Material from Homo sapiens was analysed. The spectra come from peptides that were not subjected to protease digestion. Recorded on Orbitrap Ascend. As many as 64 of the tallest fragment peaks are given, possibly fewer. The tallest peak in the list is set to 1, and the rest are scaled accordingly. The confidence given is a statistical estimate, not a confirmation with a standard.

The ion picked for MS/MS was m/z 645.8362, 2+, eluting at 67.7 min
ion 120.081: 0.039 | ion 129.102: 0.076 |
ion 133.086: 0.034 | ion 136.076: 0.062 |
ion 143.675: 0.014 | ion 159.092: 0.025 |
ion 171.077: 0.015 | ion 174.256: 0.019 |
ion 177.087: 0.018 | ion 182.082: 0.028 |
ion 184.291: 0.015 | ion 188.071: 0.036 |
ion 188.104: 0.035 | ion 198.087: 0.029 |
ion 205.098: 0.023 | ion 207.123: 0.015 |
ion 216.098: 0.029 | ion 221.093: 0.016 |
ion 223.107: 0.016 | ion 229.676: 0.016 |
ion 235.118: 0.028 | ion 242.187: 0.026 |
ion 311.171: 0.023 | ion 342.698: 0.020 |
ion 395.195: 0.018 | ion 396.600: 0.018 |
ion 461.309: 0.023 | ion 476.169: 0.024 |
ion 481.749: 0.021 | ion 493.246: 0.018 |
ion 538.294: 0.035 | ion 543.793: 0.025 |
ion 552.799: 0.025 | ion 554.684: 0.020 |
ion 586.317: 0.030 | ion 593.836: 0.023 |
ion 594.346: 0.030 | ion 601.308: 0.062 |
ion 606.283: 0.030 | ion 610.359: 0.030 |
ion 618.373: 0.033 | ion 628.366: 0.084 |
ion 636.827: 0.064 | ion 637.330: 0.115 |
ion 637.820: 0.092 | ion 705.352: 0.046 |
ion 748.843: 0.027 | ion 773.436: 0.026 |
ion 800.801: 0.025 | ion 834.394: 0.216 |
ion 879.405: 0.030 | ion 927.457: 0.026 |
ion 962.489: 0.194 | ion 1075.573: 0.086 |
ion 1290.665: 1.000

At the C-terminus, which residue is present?
W, that is, tryptophan.

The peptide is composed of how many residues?
10 residues long.

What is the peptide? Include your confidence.
#1 NTLKEVNMRW (99%)

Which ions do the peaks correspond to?
imm(W) (159.09); a2 (188.10); b2-H2O (198.09); y1 (205.10); b2 (216.10); b3-H2O (311.17); y7^2+ (481.75); y8^2+ (538.29); b9^2+ (543.79); b5 (586.32); y4 (606.28); p-H2O^2+ (636.83); y5 (705.35); y6 (834.39); y7 (962.49); y8 (1075.57); p (1290.67)

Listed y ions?
y1, y4, y5, y6, y7 and y8.

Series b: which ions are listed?
b2, b5 and b9.

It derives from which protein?
Nesprin-1 (SYNE1, Q8NF91), residues 7211 to 7220.

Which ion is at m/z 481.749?
The ion observed at m/z 481.749 is y7^2+. It represents the last 7 residues (KEVNMRW), charge 2+.